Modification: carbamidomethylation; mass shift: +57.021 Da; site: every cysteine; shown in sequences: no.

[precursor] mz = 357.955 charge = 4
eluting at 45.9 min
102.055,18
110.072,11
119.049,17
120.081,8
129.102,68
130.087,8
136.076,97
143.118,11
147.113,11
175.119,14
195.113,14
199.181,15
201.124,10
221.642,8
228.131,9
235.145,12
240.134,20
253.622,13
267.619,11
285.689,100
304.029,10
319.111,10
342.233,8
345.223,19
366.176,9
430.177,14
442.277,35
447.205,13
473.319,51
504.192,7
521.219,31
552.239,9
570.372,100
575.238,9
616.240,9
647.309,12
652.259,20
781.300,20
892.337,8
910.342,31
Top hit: KM[Oxidation]GNEGLIPGLRK (90%)
Mods: oxidation on M2 | Explained intensity: 44% | Backbone bonds with an ion: 5 of 12 | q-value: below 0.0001 | Source protein: Small ribosomal subunit protein uS14 (rpsZ, A0AAI8MM92) | Protein's organism: Helicobacter cinaedi | Measured neutral mass: 1427.791 Da | Order not fixed by the main ion series: K1-N4, E5-L7, G10-R12
Fragment ions:
- 102.055: immonium E
- 129.102: y1-18
- 130.087: y1-17
- 147.113: y1
- 285.689: y5^2
- 342.233: y6^2
- 430.177: b4-17
- 447.205: b4
- 473.319: y4
- 570.372: y5
- 616.240: b6-17

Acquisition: The sample was prepared from Helicobacter cinaedi CCUG 18818 = ATCC BAA-847. Sample details: strain: ATCC BAA-847. Protease: trypsin. Run on Q Exactive HF.